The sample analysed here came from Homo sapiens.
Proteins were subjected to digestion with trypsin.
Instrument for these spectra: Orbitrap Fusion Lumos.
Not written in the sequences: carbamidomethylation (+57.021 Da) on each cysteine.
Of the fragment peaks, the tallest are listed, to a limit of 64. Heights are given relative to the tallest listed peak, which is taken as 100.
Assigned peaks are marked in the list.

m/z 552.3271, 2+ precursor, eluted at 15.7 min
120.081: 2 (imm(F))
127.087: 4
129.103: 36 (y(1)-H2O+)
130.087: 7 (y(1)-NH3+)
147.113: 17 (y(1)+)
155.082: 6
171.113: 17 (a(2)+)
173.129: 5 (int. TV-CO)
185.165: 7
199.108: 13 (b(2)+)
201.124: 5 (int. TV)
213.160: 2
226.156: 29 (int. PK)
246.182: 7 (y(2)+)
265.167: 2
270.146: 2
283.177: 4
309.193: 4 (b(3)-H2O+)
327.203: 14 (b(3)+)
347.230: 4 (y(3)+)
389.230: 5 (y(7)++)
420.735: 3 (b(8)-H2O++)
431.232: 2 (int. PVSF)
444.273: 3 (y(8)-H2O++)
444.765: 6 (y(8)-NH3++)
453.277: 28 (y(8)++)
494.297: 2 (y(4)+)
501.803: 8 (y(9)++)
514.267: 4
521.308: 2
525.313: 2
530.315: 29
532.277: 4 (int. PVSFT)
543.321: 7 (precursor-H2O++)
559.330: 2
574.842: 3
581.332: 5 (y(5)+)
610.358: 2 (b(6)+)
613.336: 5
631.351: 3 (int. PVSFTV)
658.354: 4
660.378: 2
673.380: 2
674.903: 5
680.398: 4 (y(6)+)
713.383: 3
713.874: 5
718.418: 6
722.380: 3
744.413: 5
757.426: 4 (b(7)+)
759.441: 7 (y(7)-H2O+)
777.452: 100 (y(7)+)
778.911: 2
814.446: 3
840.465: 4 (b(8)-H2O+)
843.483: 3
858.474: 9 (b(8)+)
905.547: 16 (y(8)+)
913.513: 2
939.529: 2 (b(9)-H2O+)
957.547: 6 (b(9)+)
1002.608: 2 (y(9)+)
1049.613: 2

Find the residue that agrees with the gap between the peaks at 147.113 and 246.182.
The distance between the peaks is 99.069, which fits the residue mass of valine (V), 99.068.

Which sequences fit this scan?
1) TPKPVSFTVK (0.99)

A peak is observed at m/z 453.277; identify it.
What appears at m/z 453.277 is y(8)++, namely the last 8 residues (KPVSFTVK), charge 2+.

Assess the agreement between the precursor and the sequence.
That is an error of +0.9 ppm, since the calculated m/z is 552.3266.